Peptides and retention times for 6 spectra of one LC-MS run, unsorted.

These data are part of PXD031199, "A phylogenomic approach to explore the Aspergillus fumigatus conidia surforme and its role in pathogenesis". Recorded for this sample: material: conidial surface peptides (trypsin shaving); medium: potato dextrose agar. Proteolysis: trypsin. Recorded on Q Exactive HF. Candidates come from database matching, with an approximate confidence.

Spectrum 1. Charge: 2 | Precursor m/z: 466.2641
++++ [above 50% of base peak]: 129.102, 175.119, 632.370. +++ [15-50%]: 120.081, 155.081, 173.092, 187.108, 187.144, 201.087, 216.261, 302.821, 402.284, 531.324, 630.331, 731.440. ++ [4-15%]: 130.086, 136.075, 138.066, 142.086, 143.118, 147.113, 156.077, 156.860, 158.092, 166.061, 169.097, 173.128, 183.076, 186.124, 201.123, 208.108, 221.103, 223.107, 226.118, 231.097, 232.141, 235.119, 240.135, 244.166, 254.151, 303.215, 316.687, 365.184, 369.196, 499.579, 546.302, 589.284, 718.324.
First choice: EAVTEVKR
Probability correct: 99%
Could also be: -
Peaks accounted for:
- y1-NH3, 158.09
- a2, 173.09
- y1, 175.12
- b2-H2O, 183.08
- b2, 201.09
- y2, 303.22
- y5++, 316.69
- y3, 402.28
- y4, 531.32
- y5, 632.37
- y6, 731.44
Elution time: 22.3 minutes

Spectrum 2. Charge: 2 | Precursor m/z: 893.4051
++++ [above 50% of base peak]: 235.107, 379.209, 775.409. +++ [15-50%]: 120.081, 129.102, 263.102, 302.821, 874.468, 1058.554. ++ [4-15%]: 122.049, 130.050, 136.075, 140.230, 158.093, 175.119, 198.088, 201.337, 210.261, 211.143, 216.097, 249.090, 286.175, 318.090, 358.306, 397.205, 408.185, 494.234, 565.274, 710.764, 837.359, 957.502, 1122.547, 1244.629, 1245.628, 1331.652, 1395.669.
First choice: DFQSGETM(+15.99)VPLADFGR
Probability correct: 99%
Could also be: -
Peaks accounted for:
- immonium F, 120.08
- y1-NH3, 158.09
- y1, 175.12
- QS-H2O internal, 198.09
- PL internal, 211.14
- QS internal, 216.10
- a2, 235.11
- TM(+15.99) internal, 249.09
- b2, 263.10
- y3, 379.21
- PLAD internal, 397.21
- y4, 494.23
- y5, 565.27
- y7, 775.41
- y8, 874.47
- y10, 1122.55
- y12-CH4SO, 1244.63
- y12-CH4SO isotope, 1245.63
- y13-CH4SO, 1331.65
- y13, 1395.67
Elution time: 53.2 minutes

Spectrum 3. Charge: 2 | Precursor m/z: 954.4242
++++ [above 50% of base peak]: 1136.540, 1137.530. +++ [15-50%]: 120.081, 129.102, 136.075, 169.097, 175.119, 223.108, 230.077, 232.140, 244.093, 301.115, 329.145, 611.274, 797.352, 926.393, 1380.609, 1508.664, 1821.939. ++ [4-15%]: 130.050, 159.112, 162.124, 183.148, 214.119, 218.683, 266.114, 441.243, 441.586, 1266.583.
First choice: VNDAENEPLEWSYEGR
Probability correct: 99%
Could also be: -
Peaks accounted for:
- immonium Y, 136.08
- y1, 175.12
- b2, 214.12
- ND internal, 230.08
- y2, 232.14
- EN internal, 244.09
- NDA internal, 301.12
- b3, 329.15
- y5, 611.27
- y6, 797.35
- y7, 926.39
- y9, 1136.54
- y12, 1508.66
Elution time: 49.4 minutes

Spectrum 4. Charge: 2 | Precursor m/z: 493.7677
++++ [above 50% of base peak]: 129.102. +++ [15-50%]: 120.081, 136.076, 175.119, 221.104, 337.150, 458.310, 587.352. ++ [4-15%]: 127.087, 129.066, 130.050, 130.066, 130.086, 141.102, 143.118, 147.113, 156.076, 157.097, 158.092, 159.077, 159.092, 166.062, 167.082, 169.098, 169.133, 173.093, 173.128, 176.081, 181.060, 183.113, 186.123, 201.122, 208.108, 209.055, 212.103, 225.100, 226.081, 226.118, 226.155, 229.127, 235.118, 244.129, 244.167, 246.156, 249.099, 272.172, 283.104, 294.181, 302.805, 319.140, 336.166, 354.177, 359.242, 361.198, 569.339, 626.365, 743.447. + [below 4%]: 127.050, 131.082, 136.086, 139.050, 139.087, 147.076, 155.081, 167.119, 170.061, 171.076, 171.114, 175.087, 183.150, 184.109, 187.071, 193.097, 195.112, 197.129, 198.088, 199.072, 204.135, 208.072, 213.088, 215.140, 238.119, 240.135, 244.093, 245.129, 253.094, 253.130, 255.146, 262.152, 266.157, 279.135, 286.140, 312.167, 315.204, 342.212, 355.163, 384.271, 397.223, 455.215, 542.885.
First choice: ENGVEVIAR
Probability correct: 99%
Could also be: -
Peaks accounted for:
- y1-NH3, 158.09
- y1, 175.12
- b2-H2O, 226.08
- y2-NH3, 229.13
- b2, 244.09
- y2, 246.16
- b3-H2O, 283.10
- GVE internal, 286.14
- y5++, 294.18
- y3-NH3, 342.21
- y3, 359.24
- y4, 458.31
- y5-H2O, 569.34
- y5, 587.35
- y7, 743.45
Elution time: 33.3 minutes

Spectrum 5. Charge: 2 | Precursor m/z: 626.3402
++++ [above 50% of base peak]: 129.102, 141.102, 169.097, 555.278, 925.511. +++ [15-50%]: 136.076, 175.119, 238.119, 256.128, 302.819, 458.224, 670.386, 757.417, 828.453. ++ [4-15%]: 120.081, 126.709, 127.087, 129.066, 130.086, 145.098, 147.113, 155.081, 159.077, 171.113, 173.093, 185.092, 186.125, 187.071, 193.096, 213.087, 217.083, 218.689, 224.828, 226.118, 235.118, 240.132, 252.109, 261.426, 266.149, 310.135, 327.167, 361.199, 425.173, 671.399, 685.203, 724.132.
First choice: ASPAPASPVVAER
Probability correct: 99%
Could also be: -
Peaks accounted for:
- b2, 159.08
- y1, 175.12
- b3-H2O, 238.12
- APA internal, 240.13
- b3, 256.13
- PAP internal, 266.15
- b4, 327.17
- y6, 670.39
- y7, 757.42
- y8, 828.45
- y9, 925.51
Elution time: 32.6 minutes

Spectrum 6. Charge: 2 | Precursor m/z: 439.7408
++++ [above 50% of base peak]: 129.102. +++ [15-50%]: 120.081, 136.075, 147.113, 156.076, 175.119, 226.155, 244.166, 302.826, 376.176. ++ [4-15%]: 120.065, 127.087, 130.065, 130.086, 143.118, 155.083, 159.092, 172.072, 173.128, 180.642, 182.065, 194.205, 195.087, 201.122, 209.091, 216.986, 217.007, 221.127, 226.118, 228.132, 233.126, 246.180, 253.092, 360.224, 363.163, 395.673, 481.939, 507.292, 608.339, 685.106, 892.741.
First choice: NGVTFNVK
Probability correct: 99%
Could also be: -
Peaks accounted for:
- immonium F, 120.08
- y1-H2O, 129.10
- y1-NH3, 130.09
- y1, 147.11
- b2, 172.07
- y2, 246.18
- y3, 360.22
- TFN internal, 363.16
- y4, 507.29
- y5, 608.34
Elution time: 39.0 minutes